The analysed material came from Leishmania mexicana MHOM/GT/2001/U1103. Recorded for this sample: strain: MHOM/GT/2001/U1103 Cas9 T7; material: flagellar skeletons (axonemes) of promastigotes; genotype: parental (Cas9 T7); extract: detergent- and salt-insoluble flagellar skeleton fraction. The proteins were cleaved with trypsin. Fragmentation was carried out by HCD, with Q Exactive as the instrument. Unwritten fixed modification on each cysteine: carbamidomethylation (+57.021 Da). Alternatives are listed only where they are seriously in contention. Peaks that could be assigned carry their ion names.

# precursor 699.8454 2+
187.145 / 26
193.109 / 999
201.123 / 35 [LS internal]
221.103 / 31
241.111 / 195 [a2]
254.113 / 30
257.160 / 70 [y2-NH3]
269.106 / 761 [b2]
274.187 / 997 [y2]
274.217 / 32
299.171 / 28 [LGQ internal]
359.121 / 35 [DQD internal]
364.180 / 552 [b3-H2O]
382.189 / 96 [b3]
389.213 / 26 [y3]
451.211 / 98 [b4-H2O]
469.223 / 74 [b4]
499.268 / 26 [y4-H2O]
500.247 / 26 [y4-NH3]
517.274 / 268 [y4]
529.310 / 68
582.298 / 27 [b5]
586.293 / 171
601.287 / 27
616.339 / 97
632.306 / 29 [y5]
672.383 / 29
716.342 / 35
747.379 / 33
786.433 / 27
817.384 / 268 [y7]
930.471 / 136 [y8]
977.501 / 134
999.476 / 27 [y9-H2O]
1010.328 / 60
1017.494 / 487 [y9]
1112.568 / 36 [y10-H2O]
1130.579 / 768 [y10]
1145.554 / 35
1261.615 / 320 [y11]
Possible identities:
#1 HMLSLGQDQDVR: 99%
Modified residues: none; Elemental formula: C57H95N19O20S; Calculated mass: 1397.6721 Da; Explained intensity: 75%; Bond coverage: 9 of 11; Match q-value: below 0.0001; Protein match: Dynein heavy chain (LMXM_14_1060, E9APV2); Precursor neutral mass: 1397.676 Da